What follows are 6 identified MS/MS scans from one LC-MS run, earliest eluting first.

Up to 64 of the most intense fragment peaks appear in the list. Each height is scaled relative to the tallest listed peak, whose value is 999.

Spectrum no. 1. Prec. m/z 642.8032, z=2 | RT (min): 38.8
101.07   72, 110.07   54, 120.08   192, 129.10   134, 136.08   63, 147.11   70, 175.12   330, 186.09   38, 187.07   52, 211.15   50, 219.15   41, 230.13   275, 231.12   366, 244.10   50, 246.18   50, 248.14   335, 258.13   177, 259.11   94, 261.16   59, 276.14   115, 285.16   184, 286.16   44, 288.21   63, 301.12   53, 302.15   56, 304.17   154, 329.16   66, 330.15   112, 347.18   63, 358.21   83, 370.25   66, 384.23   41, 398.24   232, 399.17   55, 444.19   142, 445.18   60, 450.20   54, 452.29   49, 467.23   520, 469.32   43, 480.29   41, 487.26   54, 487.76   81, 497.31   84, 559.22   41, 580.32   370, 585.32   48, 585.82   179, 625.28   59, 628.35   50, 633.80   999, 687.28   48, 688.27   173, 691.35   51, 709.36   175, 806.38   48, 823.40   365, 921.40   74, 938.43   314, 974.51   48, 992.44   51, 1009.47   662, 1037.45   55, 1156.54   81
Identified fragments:
  175.12 y1 +R
  304.17 y2 +E
  467.23 y3 +Y
  580.32 y4 +I
  709.36 y5 +E
  823.40 y6 +N
  938.43 y7 +D
  1009.47 y8 +A
  1156.54 y9 +F
  276.14 b2 +QF
  347.18 b3 +A
  286.16 y2-H2O
  450.20 y3-NH3
  691.35 y5-H2O
  806.38 y6-NH3
  921.40 y7-NH3
  992.44 y8-NH3
  258.13 b2-H2O
  259.11 b2-NH3
  329.16 b3-H2O
  330.15 b3-NH3
  444.19 b4-H2O
  445.18 b4-NH3
  559.22 b5-NH3
  687.28 b6-H2O
  688.27 b6-NH3
  101.07 a1
  248.14 a2
  633.80 prec-H2O^2
  187.07 internal AD
  244.10 internal NE
  301.12 internal ADN
  120.08 imm F
  136.08 imm Y
Top candidate: QFADNEIYER [secure]

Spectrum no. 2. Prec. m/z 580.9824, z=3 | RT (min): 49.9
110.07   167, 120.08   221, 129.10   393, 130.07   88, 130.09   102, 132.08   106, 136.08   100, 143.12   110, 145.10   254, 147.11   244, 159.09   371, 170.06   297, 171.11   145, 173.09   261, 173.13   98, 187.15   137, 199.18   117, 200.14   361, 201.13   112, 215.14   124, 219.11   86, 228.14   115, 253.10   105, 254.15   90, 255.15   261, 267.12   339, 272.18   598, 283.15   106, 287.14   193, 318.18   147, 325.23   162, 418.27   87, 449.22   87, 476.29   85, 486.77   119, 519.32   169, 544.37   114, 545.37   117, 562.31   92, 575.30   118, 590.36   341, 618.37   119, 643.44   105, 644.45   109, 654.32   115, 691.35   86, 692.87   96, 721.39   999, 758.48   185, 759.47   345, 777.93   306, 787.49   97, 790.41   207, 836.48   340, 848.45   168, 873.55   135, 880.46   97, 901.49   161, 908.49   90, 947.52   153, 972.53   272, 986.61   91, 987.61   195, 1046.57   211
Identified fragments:
  147.11 y1 +K
  318.18 y3 +GN
  449.22 y4 +M
  562.31 y5 +L
  691.35 y6 +E
  692.87 y12^2
  721.39 y13^2 +G
  777.93 y14^2 +I
  129.10 y1-H2O
  130.09 y1-NH3
  272.18 a2
  575.30 prec-NH3^3
  159.09 imm W
Top candidate: WIGPRPETIELMGNK [secure]

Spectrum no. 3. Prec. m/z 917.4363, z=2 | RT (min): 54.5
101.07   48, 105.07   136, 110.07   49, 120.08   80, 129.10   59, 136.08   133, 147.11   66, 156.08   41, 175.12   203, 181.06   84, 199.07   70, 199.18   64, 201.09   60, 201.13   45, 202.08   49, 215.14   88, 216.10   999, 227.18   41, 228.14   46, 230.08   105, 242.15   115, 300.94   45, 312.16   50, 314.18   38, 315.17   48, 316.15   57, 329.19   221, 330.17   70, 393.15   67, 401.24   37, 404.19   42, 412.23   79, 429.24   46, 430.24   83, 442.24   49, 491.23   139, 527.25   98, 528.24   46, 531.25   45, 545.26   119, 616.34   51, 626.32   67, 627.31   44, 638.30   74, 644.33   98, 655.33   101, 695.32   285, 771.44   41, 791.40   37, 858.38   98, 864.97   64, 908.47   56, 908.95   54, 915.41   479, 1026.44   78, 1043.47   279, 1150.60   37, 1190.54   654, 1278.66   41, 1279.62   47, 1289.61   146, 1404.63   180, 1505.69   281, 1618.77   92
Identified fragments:
  175.12 y1 +R
  404.19 y3 +ND
  491.23 y4 +S
  638.30 y5 +F
  695.32 y6 +G
  858.38 y7 +Y
  915.41 y8 +G
  1043.47 y9 +Q
  1190.54 y10 +F
  1289.61 y11 +V
  1404.63 y12 +D
  1505.69 y13 +T
  1618.77 y14 +I
  216.10 b2 +SQ
  329.19 b3 +I
  430.24 b4 +T
  545.26 b5 +D
  644.33 b6 +V
  791.40 b7 +F
  1026.44 y9-NH3
  199.07 b2-NH3
  312.16 b3-NH3
  412.23 b4-H2O
  527.25 b5-H2O
  626.32 b6-H2O
  202.08 internal SN
  215.14 internal IT
  230.08 internal ND
  242.15 internal QI
  316.15 internal TDV
  330.17 internal ITD
  429.24 internal ITDV
  101.07 imm Q
  120.08 imm F
  136.08 imm Y
Top candidate: SQITDVFQGYGFSNDR [secure]

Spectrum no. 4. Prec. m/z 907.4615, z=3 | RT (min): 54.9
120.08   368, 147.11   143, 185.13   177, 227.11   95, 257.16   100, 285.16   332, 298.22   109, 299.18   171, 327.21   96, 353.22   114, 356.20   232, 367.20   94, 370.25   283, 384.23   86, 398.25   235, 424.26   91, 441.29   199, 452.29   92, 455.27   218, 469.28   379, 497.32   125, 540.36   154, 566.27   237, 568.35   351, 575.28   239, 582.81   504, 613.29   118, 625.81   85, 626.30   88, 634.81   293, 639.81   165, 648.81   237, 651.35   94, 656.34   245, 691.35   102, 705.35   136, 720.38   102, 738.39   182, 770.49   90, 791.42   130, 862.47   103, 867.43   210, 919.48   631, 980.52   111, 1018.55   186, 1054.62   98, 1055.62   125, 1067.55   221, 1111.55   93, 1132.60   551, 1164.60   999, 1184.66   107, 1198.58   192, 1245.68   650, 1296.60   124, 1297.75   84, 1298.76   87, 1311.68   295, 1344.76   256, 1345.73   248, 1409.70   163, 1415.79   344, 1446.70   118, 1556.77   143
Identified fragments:
  147.11 y1 +K
  367.20 y3 +GY
  651.35 y6 +GNI
  738.39 y7 +S
  867.43 y8 +E
  980.52 y9 +L
  1067.55 y10 +S
  1164.60 y11 +P
  582.81 y11^2
  1311.68 y12 +F
  656.34 y12^2
  575.28 b12^2
  1296.60 b13 +F
  648.81 b13^2
  1409.70 b14 +I
  705.35 b14^2
  1556.77 b15 +F
  566.27 b12-H2O^2
  639.81 b13-H2O^2
  285.16 internal NVA
  120.08 imm F
Top candidate: APESNVAGHANTFIFPSLESGNIGYK [probable]
Further peaks fit a co-eluting peptide: LAGGVAVINVGAATETELK (2+, m/z 907.02): b2 185.13, b4 299.18, b5 398.25, b6 469.28, b7 568.35, y6 720.38, y7 791.42, y8 862.47, y9 919.48, y10 1018.55, y11 1132.60, y12 1245.68, y13 1344.76, y14 1415.79

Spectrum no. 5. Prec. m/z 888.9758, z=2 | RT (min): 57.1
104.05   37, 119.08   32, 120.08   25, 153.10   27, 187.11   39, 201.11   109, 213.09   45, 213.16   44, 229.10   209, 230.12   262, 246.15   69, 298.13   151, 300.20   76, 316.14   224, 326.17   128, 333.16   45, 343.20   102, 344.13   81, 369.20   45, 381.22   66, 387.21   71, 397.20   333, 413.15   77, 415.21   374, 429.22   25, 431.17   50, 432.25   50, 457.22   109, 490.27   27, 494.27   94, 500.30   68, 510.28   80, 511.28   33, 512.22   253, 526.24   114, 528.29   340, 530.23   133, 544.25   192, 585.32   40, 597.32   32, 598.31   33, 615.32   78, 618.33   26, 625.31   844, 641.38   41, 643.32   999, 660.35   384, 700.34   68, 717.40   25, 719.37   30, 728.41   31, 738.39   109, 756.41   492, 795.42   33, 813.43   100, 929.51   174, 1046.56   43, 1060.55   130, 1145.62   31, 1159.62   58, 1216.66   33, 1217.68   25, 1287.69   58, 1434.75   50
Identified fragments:
  719.37 y6
  929.51 y8 +PL
  1060.55 y9 +M
  1434.75 y12 +FQV
  230.12 b2 +TQ
  343.20 b3 +I
  490.27 b4 +F
  618.33 b5 +Q
  717.40 b6 +V
  1159.62 b10
  213.09 b2-NH3
  326.17 b3-NH3
  104.05 imm M
  120.08 imm F
Top candidate: TQIFQVMPLTENDIK [probable]

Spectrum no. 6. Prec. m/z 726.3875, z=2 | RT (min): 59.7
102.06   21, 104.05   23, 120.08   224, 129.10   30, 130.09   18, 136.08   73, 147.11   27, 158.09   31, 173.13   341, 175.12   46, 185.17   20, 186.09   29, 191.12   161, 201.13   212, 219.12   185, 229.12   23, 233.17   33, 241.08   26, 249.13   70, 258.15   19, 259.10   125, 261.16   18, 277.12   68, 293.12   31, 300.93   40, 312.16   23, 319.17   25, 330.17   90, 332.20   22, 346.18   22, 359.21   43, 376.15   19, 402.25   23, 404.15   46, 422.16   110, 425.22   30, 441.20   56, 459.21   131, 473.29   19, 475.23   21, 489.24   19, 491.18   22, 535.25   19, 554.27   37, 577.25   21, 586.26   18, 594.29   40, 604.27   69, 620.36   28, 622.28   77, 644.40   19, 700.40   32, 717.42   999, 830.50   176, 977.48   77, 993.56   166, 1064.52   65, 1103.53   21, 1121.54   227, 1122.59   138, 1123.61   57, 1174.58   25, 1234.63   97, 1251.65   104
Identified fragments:
  175.12 y1 +R
  402.25 y3 +NL
  473.29 y4 +A
  620.36 y5 +F
  717.42 y6 +P
  359.21 y6^2
  830.50 y7 +I
  993.56 y8 +Y
  1251.65 y10 +EE
  201.13 b2 +SI
  330.17 b3 +E
  459.21 b4 +E
  622.28 b5 +Y
  158.09 y1-NH3
  1234.63 y10-NH3
  312.16 b3-H2O
  441.20 b4-H2O
  604.27 b5-H2O
  173.13 a2
  594.29 a5
  186.09 internal AN
  191.12 internal FA-CO
  219.12 internal FA
  241.08 internal EE-H2O
  259.10 internal EE
  293.12 internal EY
  404.15 internal EEY-H2O
  422.16 internal EEY
  535.25 internal IEEY
  102.06 imm E
  120.08 imm F
  136.08 imm Y
Top candidate: SIEEYIPFANLR [secure]

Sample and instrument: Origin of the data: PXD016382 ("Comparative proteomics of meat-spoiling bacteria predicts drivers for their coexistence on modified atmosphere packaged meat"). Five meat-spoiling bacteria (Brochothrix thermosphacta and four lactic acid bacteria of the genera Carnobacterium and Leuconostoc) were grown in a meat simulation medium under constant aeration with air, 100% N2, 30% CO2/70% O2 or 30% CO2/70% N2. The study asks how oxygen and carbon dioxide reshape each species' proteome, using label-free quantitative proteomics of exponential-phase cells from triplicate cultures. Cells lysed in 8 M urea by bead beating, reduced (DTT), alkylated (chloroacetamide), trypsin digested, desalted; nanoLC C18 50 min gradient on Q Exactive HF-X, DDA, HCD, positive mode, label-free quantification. Experimental condition: material: bacterial cells; medium: meat simulation medium; time: exponential growth phase. The digest was prepared with trypsin. Setup: Q Exactive HF-X, HCD.